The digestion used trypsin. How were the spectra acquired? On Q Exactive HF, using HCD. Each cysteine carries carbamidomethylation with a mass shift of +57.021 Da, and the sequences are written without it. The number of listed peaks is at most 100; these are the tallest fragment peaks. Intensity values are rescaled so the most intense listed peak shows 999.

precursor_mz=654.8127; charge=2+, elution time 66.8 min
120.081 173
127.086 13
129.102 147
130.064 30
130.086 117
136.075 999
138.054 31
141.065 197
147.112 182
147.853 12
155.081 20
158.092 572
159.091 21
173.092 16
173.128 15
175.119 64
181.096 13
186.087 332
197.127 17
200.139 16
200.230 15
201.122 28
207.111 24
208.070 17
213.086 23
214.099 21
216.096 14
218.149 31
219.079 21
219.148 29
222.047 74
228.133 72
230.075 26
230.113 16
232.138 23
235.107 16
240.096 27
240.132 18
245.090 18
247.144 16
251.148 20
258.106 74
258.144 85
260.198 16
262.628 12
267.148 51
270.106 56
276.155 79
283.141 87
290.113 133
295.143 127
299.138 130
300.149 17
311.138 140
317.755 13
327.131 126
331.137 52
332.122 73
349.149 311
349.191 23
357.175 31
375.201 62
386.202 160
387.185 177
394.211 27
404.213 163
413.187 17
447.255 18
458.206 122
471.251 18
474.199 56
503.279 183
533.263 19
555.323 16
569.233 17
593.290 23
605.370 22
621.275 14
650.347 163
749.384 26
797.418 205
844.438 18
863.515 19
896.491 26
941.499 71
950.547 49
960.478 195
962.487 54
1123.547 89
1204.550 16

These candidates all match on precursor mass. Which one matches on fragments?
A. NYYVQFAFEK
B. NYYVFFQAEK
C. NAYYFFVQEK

The peptide is NAYYFFVQEK (C).

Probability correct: 99%
Assigned peaks: 136.075 = Imm-Y; 158.092 = a2; 186.087 = b2; 349.149 = b3; 797.418 = y6; 960.478 = y7; 503.279 = y4; 147.112 = y1; 387.185 = y3-17; 120.081 = Imm-F; 650.347 = y5; 404.213 = y3; 386.202 = y3-18; 129.102 = y1-18; 311.138 = internal-YF; 299.138 = internal-YY-28; 295.143 = internal-FF; 327.131 = internal-YY; 458.206 = internal-YFF; 130.086 = y1-17; 1123.547 = y8; 283.141 = internal-YF-28; 258.144 = y2-18; 276.155 = y2; 258.106 = internal-QE; 332.122 = b3-17; 228.133 = internal-VQ; 375.201 = internal-FVQ; 474.199 = internal-YYF; 331.137 = b3-18; 267.148 = internal-FF-28; 357.175 = internal-VQE; 219.148 = internal-FV-28; 240.096 = internal-QE-18; 394.211 = internal-FFV; 207.111 = internal-AY-28; 230.113 = internal-QE-28; 247.144 = internal-FV; 235.107 = internal-AY; 200.139 = internal-VQ-28